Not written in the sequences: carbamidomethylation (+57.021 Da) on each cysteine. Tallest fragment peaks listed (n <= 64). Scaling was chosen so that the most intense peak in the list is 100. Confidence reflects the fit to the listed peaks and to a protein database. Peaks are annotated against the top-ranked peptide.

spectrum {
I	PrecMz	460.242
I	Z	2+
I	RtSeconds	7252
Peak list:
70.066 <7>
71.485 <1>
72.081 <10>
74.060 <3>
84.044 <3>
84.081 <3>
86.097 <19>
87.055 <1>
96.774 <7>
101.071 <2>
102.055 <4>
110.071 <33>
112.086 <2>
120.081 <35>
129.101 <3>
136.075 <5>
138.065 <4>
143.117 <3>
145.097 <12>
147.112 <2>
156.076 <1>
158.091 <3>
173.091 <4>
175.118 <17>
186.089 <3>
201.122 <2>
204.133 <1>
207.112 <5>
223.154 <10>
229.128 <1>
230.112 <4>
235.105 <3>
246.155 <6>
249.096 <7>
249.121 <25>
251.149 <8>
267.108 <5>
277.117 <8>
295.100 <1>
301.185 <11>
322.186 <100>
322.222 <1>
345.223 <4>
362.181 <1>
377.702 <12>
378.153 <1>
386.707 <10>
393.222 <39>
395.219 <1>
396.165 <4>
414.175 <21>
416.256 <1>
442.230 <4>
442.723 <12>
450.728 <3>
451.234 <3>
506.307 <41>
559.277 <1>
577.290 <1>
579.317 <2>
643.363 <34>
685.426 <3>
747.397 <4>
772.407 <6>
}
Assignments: 175.118 y1+ +R, 246.155 y2+ +A, 393.222 y3+ +F, 506.307 y4+ +I, 643.363 y5+ +H, 322.186 y5++, 772.407 y6+ +E, 386.707 y6++, 277.117 b2+ +FE, 414.175 b3+ +H, 158.091 y1-NH3+, 229.128 y2-NH3+, 377.702 y6-H2O++, 396.165 b3-H2O+, 249.121 a2+, 451.234 precursor-H2O++, 223.154 HI-CO internal, 249.096 EH-H2O internal, 251.149 HI internal, 267.108 EH internal, 84.044 Imm-E-H2O, 86.097 Imm-L/I, 102.055 Imm-E, 110.071 Imm-H, 112.086 Imm-R-NH3, 120.081 Imm-F
Putative peptide: FEHIFAR, near certain, 99%
Modified residues: none
Share of listed intensity explained: 76%
Bonds covered: 6 of 6
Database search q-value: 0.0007
Measured neutral mass: 918.469 Da
Specificity: one end was not made by the enzyme

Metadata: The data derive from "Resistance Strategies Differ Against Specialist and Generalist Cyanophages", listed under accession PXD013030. Protease used: trypsin. Peptides were fragmented with HCD and the spectra were recorded on Q Exactive.